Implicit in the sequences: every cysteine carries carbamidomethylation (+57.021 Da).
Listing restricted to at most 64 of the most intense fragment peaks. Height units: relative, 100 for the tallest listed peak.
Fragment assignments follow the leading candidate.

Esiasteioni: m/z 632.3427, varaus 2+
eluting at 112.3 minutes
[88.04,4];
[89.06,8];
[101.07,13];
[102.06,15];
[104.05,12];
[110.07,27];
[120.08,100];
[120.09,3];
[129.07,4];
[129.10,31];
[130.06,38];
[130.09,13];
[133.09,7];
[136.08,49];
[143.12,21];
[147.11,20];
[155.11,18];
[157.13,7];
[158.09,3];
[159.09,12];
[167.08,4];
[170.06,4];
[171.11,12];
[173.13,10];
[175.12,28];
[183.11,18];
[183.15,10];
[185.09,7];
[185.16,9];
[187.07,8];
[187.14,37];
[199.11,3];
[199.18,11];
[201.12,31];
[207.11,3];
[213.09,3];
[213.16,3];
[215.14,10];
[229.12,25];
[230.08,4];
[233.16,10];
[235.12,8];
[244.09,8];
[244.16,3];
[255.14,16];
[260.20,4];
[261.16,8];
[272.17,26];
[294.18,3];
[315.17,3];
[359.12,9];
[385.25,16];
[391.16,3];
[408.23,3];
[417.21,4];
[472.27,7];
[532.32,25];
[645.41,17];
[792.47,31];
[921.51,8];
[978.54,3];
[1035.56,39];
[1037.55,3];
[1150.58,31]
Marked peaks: imm. F = 120.08; y9 = 1035.56; y6 = 792.47; y10 = 1150.58; a2 = 201.12; y1 = 175.12; y2 = 272.17; y4 = 532.32; b2 = 229.12; y5 = 645.41; y3 = 385.25; y2-NH3 = 255.14; imm. E = 102.06; FL-CO internal = 233.16; DGGE internal = 359.12; GE internal = 187.07; FL internal = 261.16; y7 = 921.51; GGE internal = 244.09; imm. D = 88.04; DGG internal = 230.08; y8 = 978.54; y1-NH3 = 158.09; FLF internal = 408.23; GGEF internal = 391.16
Rank 1: IDGGEFLFLPR, confident, 99%
Modified residues: none
Molecular formula: C60H90N14O16
Residues the ladder does not order: none

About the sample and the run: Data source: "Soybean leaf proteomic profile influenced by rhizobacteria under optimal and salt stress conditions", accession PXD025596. The sample analysed here came from Glycine max. Recorded for this sample: material: leaf; setting: growth chamber, vermiculite; time: 28 days after planting. Proteolysis: trypsin. MS used: Q Exactive HF.